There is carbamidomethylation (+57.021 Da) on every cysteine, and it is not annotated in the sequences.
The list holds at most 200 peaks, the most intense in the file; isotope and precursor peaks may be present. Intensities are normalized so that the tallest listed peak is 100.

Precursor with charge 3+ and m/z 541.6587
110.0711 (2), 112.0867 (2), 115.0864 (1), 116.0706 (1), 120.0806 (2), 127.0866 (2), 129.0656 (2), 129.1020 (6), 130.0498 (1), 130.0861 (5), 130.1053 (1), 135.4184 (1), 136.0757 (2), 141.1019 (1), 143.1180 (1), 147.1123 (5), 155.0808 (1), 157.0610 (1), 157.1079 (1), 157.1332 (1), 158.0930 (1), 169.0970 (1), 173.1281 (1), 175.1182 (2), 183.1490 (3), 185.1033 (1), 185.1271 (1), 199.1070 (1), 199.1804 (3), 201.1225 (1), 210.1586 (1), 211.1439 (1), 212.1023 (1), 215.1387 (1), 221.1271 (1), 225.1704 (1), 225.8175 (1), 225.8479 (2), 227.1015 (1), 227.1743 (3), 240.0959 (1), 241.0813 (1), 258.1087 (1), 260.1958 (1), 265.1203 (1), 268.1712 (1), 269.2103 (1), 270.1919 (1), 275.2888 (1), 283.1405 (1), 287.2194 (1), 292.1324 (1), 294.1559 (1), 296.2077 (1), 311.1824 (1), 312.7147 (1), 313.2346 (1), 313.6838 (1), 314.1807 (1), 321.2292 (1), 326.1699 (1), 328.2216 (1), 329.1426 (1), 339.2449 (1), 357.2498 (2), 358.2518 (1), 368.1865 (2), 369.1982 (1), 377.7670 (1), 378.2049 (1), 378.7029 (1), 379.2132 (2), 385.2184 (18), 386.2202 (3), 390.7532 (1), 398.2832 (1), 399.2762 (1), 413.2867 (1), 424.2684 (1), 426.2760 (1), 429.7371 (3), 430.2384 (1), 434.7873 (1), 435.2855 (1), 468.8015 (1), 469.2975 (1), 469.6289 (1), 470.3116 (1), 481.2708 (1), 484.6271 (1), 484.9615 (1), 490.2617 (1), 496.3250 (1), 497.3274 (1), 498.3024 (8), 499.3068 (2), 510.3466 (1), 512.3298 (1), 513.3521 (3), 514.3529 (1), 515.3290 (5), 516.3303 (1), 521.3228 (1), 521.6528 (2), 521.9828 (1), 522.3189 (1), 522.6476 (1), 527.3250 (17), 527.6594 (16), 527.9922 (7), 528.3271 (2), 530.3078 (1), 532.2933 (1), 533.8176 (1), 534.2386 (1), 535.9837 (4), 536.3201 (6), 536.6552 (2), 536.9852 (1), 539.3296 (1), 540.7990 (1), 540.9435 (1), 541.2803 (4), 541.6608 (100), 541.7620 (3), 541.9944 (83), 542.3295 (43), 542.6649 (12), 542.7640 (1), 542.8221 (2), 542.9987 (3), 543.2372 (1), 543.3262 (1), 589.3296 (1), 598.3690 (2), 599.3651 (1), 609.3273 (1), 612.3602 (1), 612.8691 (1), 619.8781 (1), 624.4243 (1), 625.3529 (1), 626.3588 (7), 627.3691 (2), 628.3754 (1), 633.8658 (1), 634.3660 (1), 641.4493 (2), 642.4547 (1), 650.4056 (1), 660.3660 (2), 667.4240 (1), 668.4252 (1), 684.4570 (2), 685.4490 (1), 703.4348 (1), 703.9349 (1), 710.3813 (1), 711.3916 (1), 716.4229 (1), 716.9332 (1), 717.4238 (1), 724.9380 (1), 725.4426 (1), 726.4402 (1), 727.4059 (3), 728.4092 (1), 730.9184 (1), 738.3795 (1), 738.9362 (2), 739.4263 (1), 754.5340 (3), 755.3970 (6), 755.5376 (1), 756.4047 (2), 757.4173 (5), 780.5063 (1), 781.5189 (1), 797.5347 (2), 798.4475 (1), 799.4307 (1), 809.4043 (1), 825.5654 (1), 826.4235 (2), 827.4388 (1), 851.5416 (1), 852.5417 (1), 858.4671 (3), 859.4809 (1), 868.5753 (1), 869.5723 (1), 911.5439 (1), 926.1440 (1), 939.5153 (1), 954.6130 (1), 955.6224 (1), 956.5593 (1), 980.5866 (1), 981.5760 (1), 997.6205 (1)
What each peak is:
147.11	y1 +K
260.20	y2 +I
357.25	y3 +P
513.35	y4 +R
684.46	y5 +K[Carbamyl]
797.53	y6 +L
399.28	y6^2+
868.58	y7 +A
434.79	y7^2+
997.62	y8 +E
619.88	y10^2+ +IQ
270.19	b2 +RL
385.22	b3 +D
498.30	b4 +I
626.36	b5 +Q
313.68	b5^2+
755.40	b6 +E
378.20	b6^2+
939.52	b8 +AL
633.87	b10^2+ +K[Carbamyl]R
738.94	b12^2+ +PI
129.10	y1-H2O
130.09	y1-NH3
496.33	y4-NH3
667.42	y5-NH3
780.51	y6-NH3
390.75	y6-NH3^2+
851.54	y7-NH3
426.28	y7-NH3^2+
980.59	y8-NH3
724.94	y12-H2O^2+
127.09	b2-NH3^2+
368.19	b3-NH3
481.27	b4-NH3
609.33	b5-NH3
738.38	b6-NH3
369.20	b6-H2O^2+
809.40	b7-NH3
625.35	b10-NH3^2+
598.37	a5
727.41	a6
535.98	parent-NH3^3+
541.66	parent^3+
157.13	int AL-CO
183.15	int PI-CO
185.13	int AL
211.14	int PI
240.10	int QE-H2O
258.11	int QE
329.14	int QEA
512.33	int ALK[Carbamyl]R
112.09	imm R-NH3
130.11	y1-H2O isotope
358.25	y3 isotope
378.70	b6^2+ isotope
386.22	b3 isotope
497.33	y4-NH3 isotope
499.31	b4 isotope
514.35	y4 isotope
536.32	parent-NH3^3+ isotope
536.66	parent-NH3^3+ 2nd isotope
536.99	parent-NH3^3+ 3rd isotope
541.99	parent^3+ isotope
542.33	parent^3+ 2nd isotope
542.66	parent^3+ 3rd isotope
634.37	b10^2+ isotope
668.43	y5-NH3 isotope
725.44	y12-H2O^2+ isotope
728.41	a6 isotope
756.40	b6 isotope
852.54	y7-NH3 isotope
869.57	y7 isotope
Proposed peptides:
1. RLDIQEALK[Carbamyl]RPIK (prob. 90%)
Mass error: -5.2 ppm
Bonds covered: 11 of 12
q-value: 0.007
Protein's organism: Homo sapiens

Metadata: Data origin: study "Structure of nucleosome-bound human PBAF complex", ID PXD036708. This sample is of Homo sapiens origin. Sample details: strain: Expi293F; material: purified recombinant PBAF complex bound to acetylated nucleosome; treatment: DSS cross-linking with ADP-BeF3. enzyme=trypsin. Note that the data were acquired on Q Exactive with HCD fragmentation.